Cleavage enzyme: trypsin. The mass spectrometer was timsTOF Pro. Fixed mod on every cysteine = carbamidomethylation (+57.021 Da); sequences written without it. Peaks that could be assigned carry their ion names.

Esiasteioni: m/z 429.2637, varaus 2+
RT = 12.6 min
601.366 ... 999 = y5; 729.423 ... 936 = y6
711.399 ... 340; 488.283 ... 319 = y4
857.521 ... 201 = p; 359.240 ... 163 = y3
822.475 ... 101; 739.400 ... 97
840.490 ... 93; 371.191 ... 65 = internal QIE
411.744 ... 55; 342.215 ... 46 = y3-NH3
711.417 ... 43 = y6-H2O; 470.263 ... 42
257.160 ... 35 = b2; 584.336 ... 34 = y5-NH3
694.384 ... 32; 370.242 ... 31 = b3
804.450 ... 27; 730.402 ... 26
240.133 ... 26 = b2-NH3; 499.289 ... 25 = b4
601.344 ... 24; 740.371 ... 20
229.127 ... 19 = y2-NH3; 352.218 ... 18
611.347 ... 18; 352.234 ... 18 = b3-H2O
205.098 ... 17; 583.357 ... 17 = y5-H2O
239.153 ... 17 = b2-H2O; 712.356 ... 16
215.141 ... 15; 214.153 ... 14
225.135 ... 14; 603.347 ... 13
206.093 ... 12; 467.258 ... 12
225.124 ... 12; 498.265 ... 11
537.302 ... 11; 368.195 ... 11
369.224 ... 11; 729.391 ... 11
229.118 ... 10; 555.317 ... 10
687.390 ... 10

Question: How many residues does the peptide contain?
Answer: It has 7 residues.

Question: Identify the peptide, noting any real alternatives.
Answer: KQIEIAR
Confidence in the match: firm, 99%
Also possible: none in contention

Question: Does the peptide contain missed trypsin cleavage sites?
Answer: Total missed: 1 (after K1).

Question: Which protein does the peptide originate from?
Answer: Argininosuccinate synthase (argG, B8GXL9), residues 106 to 112.